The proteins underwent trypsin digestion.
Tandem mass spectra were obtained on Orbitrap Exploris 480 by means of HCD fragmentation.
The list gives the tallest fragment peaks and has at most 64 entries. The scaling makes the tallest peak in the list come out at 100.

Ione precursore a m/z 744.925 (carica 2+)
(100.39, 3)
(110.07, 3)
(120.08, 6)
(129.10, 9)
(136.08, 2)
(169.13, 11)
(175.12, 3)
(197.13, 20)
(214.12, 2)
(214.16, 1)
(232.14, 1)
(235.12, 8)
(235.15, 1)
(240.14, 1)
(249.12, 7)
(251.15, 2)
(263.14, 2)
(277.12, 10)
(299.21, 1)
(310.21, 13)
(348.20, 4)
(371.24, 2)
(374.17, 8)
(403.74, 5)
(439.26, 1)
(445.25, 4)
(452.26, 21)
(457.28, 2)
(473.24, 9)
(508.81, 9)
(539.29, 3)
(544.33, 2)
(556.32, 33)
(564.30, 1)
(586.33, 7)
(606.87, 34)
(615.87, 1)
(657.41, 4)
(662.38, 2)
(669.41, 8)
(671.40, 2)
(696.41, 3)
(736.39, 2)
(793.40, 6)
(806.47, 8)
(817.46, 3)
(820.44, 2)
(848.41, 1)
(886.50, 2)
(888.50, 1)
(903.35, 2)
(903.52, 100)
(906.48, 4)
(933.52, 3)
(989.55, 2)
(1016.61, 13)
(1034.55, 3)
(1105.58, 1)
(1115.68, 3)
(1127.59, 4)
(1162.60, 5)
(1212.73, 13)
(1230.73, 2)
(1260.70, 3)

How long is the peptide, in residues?
13 residues.

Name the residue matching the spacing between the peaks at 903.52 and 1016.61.
They sit 113.09 apart, and that matches leucine or isoleucine (L/I) (residue mass 113.08).

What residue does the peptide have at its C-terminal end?
Arginine (R)

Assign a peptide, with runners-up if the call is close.
FEPVLPHIPGQVR, 0.99

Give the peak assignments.
y1+ at 175.12, y5+ at 556.32, y6+ at 669.41, y7+ at 806.47, y7++ at 403.74, y8+ at 903.52, y8++ at 452.26, y9+ at 1016.61, y9++ at 508.81, y10+ at 1115.68, y11+ at 1212.73, y11++ at 606.87, b2+ at 277.12, b3+ at 374.17, b4+ at 473.24, b5+ at 586.33, b7+ at 820.44, b8+ at 933.52, y5-NH3+ at 539.29, y8-NH3+ at 886.50, y12-H2O++ at 662.38, a2+ at 249.12, a4+ at 445.25, int. PV-CO at 169.13, int. PV at 197.13, int. PH at 235.12, int. HI at 251.15, int. PVL at 310.21, int. LPH at 348.20, int. EPVL at 439.26, int. PVLPH at 544.33, int. PVLPHI at 657.41, H immonium at 110.07, F immonium at 120.08
Likely also present: GVGLGAQLGTQFGAGR [z=2] - b3+ at 214.12, y2+ at 232.14, b8+ at 696.41, y8+ at 793.40, y9+ at 906.48, y10+ at 1034.55, y11+ at 1105.58, y12+ at 1162.60